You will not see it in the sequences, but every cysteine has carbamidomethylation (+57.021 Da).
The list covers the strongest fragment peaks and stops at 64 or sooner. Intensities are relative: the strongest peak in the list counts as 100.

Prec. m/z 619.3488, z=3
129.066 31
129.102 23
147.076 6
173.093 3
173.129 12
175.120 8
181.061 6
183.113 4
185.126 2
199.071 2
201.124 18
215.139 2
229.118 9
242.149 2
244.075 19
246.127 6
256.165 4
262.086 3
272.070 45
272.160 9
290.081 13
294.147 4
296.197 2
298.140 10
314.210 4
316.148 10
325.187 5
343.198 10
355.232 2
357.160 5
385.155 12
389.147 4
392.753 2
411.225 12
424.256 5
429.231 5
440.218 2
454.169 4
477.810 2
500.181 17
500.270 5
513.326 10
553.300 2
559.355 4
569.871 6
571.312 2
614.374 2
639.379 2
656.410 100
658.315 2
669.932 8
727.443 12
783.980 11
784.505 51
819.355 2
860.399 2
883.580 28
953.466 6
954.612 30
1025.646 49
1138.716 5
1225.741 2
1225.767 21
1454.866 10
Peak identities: 656.41 = y6, 784.51 = y7, 1025.65 = y10, 272.07 = b2-H2O, 954.61 = y9, 883.58 = y8, 1225.77 = y12, 201.12 = LS internal, 500.18 = b4-H2O, 290.08 = b2, 385.16 = b3-H2O, 727.44 = y14^2, 173.13 = LS-CO internal, 783.98 = y15^2, 513.33 = y10^2, 316.15 = DLS internal, 343.20 = SIAA internal, 298.14 = DLS-H2O internal, 229.12 = LD internal, 272.16 = SIA internal, 175.12 = y1, 669.93 = y13^2, 569.87 = y11^2, 256.17 = IAA internal, 183.11 = LS-H2O internal, 389.15 = CLD internal, 559.36 = y5, 314.21 = LSI internal, 262.09 = a2, 296.20 = LSI-H2O internal, 639.38 = y6-NH3, 392.75 = y7^2, 477.81 = y9^2, 355.23 = IAAV internal, 215.14 = TL internal, 242.15 = AAV internal
Suggested sequence: ECLDLSIAAVKPGTLIR
Posterior probability: 0.99
Elemental formula: C81H142N22O25S | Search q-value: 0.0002 | Measured neutral mass: 1855.025 Da

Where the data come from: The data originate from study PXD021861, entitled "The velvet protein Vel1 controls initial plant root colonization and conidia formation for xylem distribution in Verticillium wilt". Derived from Verticillium dahliae JR2. The protease used was trypsin. Spectra from Q Exactive HF. Fragments with a clear isotope pattern were recalculated as singly charged ions.